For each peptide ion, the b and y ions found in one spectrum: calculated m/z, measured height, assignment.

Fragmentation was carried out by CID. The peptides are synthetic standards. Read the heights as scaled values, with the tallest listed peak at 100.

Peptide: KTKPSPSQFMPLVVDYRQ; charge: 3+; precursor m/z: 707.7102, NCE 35
230.150;2 b2
303.178;2 y2
320.195;2 b6^2
358.245;3 b3
427.740;1 b8^2
455.298;1 b4
466.241;40 y3
495.274;33 y8^2
501.274;7 b9^2
542.330;4 b5
560.795;11 y9^2
566.795;40 b10^2
581.268;20 y4
615.321;6 b11^2
634.329;4 y10^2
639.382;1 b6
671.863;26 b12^2
680.336;45 y5
698.358;6 y11^2
721.397;27 b13^2
726.414;1 b7
770.931;23 b14^2
779.405;32 y6
790.401;3 y13^2
828.445;44 b15^2
854.473;7 b8
882.443;7 y15^2
892.489;9 y7
909.977;2 b16^2
946.490;2 y16^2
988.027;12 b17^2
989.541;100 y8
997.014;6 y17^2
1001.541;6 b9
1120.582;4 y9
1132.582;31 b10
1267.650;3 y10

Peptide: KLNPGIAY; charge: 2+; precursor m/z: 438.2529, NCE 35
182.081;52 y1
227.145;2 b4^2
242.186;8 b2
253.118;53 y2
312.197;2 b6^2
347.716;16 b7^2
356.229;54 b3
366.202;2 y3
423.224;1 y4
510.303;3 b5
520.277;74 y5
623.388;80 b6
634.320;15 y6
694.425;100 b7

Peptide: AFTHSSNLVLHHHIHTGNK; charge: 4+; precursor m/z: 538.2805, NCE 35
219.113;7 b2
269.480;3 y7^3
278.646;10 y5^2
318.177;3 y3
320.160;6 b3
335.188;7 y6^2
360.853;11 y9^3
373.167;2 b7^2
398.548;20 y10^3
403.717;7 y7^2
419.225;10 y4
429.709;12 b8^2
431.571;10 y11^3
457.219;9 b4
469.265;4 y12^3
472.246;31 y8^2
479.243;53 b9^2
494.585;6 b13^3
532.279;22 b14^3
544.251;1 b5
556.284;16 y5
565.301;26 y15^3
577.966;4 b15^3
597.318;73 y10^2
604.315;11 b11^2
610.987;65 y16^3
630.655;2 b17^3
631.283;4 b6
644.670;100 y17^3
646.852;36 y11^2
669.368;33 y6
672.844;4 b12^2
693.693;10 y18^3
703.394;9 y12^2
741.373;27 b13^2
745.326;12 b7
760.416;2 y13^2
797.916;5 b14^2
803.932;3 y14^2
806.427;10 y7
847.448;15 y15^2
858.410;26 b8
943.486;5 y8
957.479;9 b9
1070.563;3 b10

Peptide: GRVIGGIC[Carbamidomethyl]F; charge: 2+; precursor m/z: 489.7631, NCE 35
166.086;30 y1
214.130;2 b2
313.198;9 b3
326.117;96 y2
327.208;17 b7^2
407.224;98 b8^2
426.282;33 b4
439.201;7 y3
461.252;7 y8^2
483.304;10 b5
540.325;5 b6
553.244;21 y5
653.409;100 b7
666.328;9 y6
765.396;3 y7
813.440;81 b8

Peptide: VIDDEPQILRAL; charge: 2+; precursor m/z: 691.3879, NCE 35
328.187;21 b3
357.237;12 y6^2
359.240;18 y3
470.285;12 y8^2
472.324;6 y4
527.798;3 y9^2
572.256;6 b5
585.408;15 y5
590.322;79 b10^2
625.841;100 b11^2
641.854;9 y11^2
669.309;47 b6
810.520;12 y7
910.452;3 b8
939.562;6 y8
1023.536;18 b9
1169.616;18 y10
1179.637;12 b10
1250.674;3 b11

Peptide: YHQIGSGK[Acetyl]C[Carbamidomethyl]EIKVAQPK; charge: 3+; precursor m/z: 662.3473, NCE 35
215.098;1 b3^2
244.166;7 y2
300.150;2 b5^2
301.130;41 b2
335.716;1 y6^2
343.666;3 b6^2
372.224;1 y3
392.258;3 y7^2
429.188;19 b3
443.261;3 y4
456.779;2 y8^2
536.795;5 y9^2
542.330;15 y5
599.294;6 b5
601.767;3 b10^2
621.847;3 y10^2
650.358;70 y11^2
670.425;4 y6
686.326;3 b6
693.874;9 y12^2
722.356;35 b12^2
743.347;2 b7
771.890;2 b13^2
778.927;60 y14^2
783.509;4 y7
807.409;3 b14^2
842.956;100 y15^2
871.438;9 b15^2
911.486;3 y16^2
912.551;5 y8
913.453;3 b8
919.965;3 b16^2
1072.582;2 y9
1073.483;2 b9
1202.526;2 b10
1315.610;3 b11
1443.762;2 y13

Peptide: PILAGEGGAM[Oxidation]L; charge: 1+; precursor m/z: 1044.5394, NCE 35
324.228;3 b3
350.174;2 y3
395.265;6 b4
407.196;4 y4
452.287;5 b5
464.217;17 y5
581.329;43 b6
593.260;13 y6
638.351;15 b7
650.281;63 y7
695.372;16 b8
721.319;63 y8
766.409;100 b9
834.403;58 y9
913.445;97 b10
947.487;2 y10

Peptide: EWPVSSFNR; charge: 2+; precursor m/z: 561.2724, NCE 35
289.162;5 y2
316.129;14 b2
403.711;100 y7^2
436.230;8 y3
523.262;14 y4
610.294;32 y5
709.363;3 y6
806.416;48 y7

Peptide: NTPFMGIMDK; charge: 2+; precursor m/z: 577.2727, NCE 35
216.098;19 b2
393.180;3 y3
469.727;51 y8^2
520.251;3 y9^2
563.286;4 y5
694.326;2 y6
761.365;1 b7
841.395;1 y7
938.447;100 y8
1007.432;2 b9

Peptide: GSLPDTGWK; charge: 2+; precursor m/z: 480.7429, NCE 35
147.113;1 y1
258.145;7 b3
333.192;2 y2
352.174;21 y6^2
390.214;1 y3
408.716;34 y7^2
452.232;3 y8^2
491.261;2 y4
571.272;2 b6
606.288;3 y5
703.341;100 y6
814.373;4 b8
816.425;3 y7

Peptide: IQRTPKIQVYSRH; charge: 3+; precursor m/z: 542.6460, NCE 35
242.150;20 b2
362.727;27 b6^2
395.204;13 y6^2
398.251;13 b3
399.210;27 y3
419.269;60 b7^2
451.746;47 y7^2
483.298;40 b8^2
499.299;33 b4
515.793;33 y8^2
532.832;27 b9^2
562.273;93 y4
564.320;13 y9^2
614.844;20 y10^2
661.342;100 y5
692.894;13 y11^2
724.446;80 b6
735.931;40 b12^2
756.923;13 y12^2
789.400;53 y6
837.531;27 b7
902.484;7 y7

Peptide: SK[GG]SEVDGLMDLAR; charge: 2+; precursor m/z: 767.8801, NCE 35
246.156;4 y2
330.177;25 b2
359.240;11 y3
359.699;3 y6^2
388.210;2 y7^2
409.188;1 b7^2
417.209;12 b3
465.730;2 b8^2
474.267;20 y4
495.258;2 y9^2
531.250;3 b9^2
546.252;10 b4
559.779;3 y10^2
588.764;4 b10^2
603.295;2 y11^2
605.308;29 y5
645.320;30 b5
680.824;11 b12^2
718.392;11 y6
724.364;31 y12^2
760.347;17 b6
775.413;43 y7
817.369;4 b7
890.440;64 y8
930.453;17 b8
989.508;31 y9
1061.493;13 b9
1118.551;28 y10
1176.520;11 b10
1205.583;100 y11
1289.604;7 b11
1360.641;7 b12

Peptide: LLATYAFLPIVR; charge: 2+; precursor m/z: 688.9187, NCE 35
227.175;6 b2
274.187;2 y2
298.213;6 b3
387.271;2 y3
399.260;8 b4
484.324;100 y4
489.792;5 y8^2
540.316;4 y9^2
562.324;27 b5
575.835;12 y10^2
597.408;39 y5
632.377;13 y11^2
633.361;22 b6
744.477;58 y6
780.429;20 b7
815.514;76 y7
893.513;40 b8
978.577;30 y8
990.566;2 b9
1079.625;11 y9
1103.650;2 b10
1150.662;17 y10
1202.718;3 b11

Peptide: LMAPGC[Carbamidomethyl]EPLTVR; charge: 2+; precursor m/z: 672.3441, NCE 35
245.132;4 b2
316.169;4 b3
375.235;1 y3
514.763;100 y9^2
550.282;59 y10^2
585.372;6 y5
615.802;3 y11^2
630.274;1 b6
714.414;2 y6
759.316;2 b7
874.445;2 y7
931.467;2 y8
1028.519;21 y9
1099.556;4 y10